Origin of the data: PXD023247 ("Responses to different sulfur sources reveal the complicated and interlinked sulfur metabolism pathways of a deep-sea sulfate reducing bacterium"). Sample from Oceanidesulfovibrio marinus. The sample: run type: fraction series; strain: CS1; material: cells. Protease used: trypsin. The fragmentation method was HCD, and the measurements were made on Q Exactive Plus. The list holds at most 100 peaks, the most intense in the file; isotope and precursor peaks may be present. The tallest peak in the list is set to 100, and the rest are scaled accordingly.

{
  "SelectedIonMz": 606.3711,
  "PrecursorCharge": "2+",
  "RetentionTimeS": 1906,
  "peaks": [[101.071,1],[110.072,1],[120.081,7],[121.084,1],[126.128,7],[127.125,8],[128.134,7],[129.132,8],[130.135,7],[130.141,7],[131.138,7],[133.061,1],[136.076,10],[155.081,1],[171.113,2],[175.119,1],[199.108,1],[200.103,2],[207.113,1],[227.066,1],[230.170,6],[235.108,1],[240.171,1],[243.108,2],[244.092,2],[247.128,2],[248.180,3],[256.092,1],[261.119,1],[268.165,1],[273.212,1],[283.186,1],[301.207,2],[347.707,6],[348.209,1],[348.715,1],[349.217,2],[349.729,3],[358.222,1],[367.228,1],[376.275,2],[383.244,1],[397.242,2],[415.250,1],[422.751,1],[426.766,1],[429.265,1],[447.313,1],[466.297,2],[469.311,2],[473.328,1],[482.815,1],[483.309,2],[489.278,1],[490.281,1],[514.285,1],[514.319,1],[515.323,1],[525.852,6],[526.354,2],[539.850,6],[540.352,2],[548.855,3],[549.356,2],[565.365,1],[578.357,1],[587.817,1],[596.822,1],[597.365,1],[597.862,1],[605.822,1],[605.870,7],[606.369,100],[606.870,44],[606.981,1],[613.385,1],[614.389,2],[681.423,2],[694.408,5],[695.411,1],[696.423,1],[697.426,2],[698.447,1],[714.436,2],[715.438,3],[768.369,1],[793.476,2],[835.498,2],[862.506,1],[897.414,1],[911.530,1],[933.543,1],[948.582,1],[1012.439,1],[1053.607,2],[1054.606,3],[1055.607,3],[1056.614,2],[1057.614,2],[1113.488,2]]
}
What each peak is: 247.128 y2 +LD; 514.285 y5 +PGI; 911.530 y8 +QLR; 301.207 b1 +[+229.1629]-A; 429.265 b2 +Q; 698.447 b4 +LR; 349.729 b4++; 426.766 b6++ +PG; 483.309 b7++ +I; 539.850 b8++ +L; 681.423 b4-NH3; 835.498 b6-NH3; 948.582 b7-NH3; 273.212 a1; 597.365 p-H2O++; 606.369 p++; 101.071 immonium Q; 230.170 intact tag; 126.128 reporter ion; 127.125 reporter ion; 128.134 reporter ion; 129.132 reporter ion; 130.135 reporter ion; 130.141 reporter ion; 131.138 reporter ion; 540.352 b8++ iso1; 597.862 p-H2O++ iso1; 606.870 p++ iso1
First choice: [+229.1629]-AQLRPGILD
Match probability: 99%
Modifications: a TMT 6/10/11-plex tag on the N-terminus
Monoisotopic mass: 1210.7237 Da
Matched intensity: 63%
Bond coverage: 6 of 8
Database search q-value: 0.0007
Protein: Hydantoinase/oxoprolinase family protein (DQK91_07340, A0A6P1ZMB1)
Species: Oceanidesulfovibrio marinus
Measured neutral mass: 1210.728 Da